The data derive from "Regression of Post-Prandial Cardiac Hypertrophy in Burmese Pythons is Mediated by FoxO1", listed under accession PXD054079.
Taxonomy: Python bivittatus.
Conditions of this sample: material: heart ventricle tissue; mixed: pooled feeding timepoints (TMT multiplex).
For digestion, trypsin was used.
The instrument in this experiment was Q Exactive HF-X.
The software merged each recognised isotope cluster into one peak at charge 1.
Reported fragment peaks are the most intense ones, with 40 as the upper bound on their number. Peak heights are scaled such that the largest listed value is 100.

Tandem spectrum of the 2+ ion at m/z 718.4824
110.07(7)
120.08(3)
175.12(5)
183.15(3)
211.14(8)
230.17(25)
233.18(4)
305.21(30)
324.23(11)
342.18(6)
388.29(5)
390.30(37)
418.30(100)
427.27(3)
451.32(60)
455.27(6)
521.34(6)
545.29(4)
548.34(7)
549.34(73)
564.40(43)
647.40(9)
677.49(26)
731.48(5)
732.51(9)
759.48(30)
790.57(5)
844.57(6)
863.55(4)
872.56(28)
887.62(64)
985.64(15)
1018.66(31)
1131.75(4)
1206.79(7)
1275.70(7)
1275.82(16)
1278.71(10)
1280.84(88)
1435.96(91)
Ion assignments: 183.15 (int(PL-28)), 211.14 (int(PL)), 305.21 (cleaved tag), 324.23 (int(PLI)), 342.18 (int(MPL)), 390.30 (a1), 418.30 (b1), 451.32 (y1), 455.27 (int(MPLI)), 521.34 (a2), 549.34 (b2), 564.40 (y2), 677.49 (y3), 731.48 (a4), 759.48 (b4), 790.57 (y4), 844.57 (a5), 872.56 (b5), 887.62 (y5), 985.64 (b6), 1018.66 (y6), 1435.96 (p)
Putative peptide: [TMTpro]-IMPLIIK[TMTpro]
Reliability: 99%
Modified residues: a TMTpro tag on the N-terminus and a TMTpro tag on K7 | Chemical formula: C56[13C]14H124N10[15N]4O14S | Calculated monoisotopic mass: 1434.9493 Da | Share of listed intensity explained: 76% | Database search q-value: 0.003 | Species: Python bivittatus | Residues whose order the peaks leave open: none